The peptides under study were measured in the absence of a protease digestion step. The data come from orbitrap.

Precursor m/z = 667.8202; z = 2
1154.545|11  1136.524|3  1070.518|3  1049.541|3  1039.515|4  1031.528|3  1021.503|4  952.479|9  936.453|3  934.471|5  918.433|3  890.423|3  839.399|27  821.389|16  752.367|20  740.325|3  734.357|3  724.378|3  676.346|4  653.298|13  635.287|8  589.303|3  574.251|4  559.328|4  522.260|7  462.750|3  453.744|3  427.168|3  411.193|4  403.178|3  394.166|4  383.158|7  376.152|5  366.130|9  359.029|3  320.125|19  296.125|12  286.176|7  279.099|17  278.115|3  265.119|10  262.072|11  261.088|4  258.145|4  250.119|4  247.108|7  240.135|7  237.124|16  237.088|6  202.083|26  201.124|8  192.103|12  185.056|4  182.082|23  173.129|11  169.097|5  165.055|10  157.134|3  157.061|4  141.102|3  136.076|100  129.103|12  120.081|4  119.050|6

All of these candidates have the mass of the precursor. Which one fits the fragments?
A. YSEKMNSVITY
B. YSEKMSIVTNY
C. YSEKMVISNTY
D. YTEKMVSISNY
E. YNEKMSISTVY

D
Match counts for b and y ions: 1 for A, 4 for B, 1 for C, 12 for D and 2 for E.

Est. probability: 0.99
Ions assigned: 136.076 = imm(Y), 173.129 = internal SI-CO, 182.082 = y1, 201.124 = internal SI, 202.083 = internal SN, 237.124 = a2, 240.135 = internal EK-H2O, 247.108 = b2-H2O, 258.145 = internal EK, 265.119 = b2, 278.115 = y2-H2O, 279.099 = y2-NH3, 296.125 = y2, 366.130 = y3-NH3, 376.152 = b3-H2O, 383.158 = y3, 394.166 = b3, 522.260 = b4, 635.287 = b5-H2O, 653.298 = b5, 724.378 = a6, 734.357 = b6-H2O, 752.367 = b6, 821.389 = b7-H2O, 839.399 = b7, 934.471 = b8-H2O, 952.479 = b8, 1021.503 = b9-H2O, 1039.515 = b9, 1070.518 = y9, 1136.524 = b10-NH3, 1154.545 = y10-NH3